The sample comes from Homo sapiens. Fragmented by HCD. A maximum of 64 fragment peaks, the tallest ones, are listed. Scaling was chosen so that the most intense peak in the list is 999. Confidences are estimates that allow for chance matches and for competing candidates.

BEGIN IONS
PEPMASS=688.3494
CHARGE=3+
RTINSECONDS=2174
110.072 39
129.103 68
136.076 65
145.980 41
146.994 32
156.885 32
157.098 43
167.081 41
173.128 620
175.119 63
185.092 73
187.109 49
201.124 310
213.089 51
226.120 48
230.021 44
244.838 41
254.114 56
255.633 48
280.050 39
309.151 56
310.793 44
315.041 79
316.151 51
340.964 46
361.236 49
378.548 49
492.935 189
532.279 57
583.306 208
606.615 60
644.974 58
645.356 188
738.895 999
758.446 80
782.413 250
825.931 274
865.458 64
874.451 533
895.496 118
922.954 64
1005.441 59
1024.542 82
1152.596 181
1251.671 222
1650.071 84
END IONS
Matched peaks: 738.90: y12++ | 173.13: a2+ | 874.45: y15++ | 201.12: b2+ | 825.93: y14++ | 782.41: y13++ | 1251.67: y10+ | 583.31: y15+++ | 645.36: y5+ | 1152.60: y9+ | 895.50: y7+ | 1024.54: y8+ | 758.45: y6+ | 185.09: int PS | 922.95: y16-H2O++ | 865.46: y15-H2O++ | 175.12: y1+ | 532.28: y4+ | 316.15: b3+ | 213.09: int DP | 226.12: int PQ | 157.10: int PS-CO | 167.08: int PS-H2O | 110.07: immonium H
Peptide call: SLDPSSPQVQEHILEVER [99%]
PTMs: none
Chemical formula: C88H143N25O32
Backbone bonds with an ion: 13 of 17
From protein: Galactosylceramide sulfotransferase (GAL3ST1, Q99999)
Residues: 227-244
Organism: Homo sapiens
Residues the ladder does not order: S1-L2, P7-Q8, E15-E17